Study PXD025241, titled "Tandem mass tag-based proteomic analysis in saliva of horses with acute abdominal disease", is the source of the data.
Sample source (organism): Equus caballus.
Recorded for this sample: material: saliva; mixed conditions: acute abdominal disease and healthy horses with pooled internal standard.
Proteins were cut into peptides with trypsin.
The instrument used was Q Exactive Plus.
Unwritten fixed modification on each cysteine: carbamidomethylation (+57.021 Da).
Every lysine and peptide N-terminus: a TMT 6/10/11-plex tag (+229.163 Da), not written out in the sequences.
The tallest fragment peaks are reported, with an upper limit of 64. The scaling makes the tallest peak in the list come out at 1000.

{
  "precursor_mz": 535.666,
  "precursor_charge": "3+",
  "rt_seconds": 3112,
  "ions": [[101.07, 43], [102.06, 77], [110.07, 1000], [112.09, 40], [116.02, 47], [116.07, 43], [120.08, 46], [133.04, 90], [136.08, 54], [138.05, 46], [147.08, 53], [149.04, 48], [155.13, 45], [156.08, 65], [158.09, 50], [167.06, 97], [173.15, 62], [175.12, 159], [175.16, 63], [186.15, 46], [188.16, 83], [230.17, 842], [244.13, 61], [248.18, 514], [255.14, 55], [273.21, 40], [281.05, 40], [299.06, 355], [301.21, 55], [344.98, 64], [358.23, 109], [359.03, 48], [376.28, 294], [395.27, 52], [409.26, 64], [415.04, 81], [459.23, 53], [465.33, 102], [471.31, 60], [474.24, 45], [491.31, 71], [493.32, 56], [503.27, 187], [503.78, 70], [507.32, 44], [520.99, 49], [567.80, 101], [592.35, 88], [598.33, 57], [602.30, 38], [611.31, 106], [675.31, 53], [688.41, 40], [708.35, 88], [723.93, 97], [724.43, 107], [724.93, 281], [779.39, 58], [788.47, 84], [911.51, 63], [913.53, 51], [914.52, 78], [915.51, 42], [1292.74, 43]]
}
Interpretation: unknown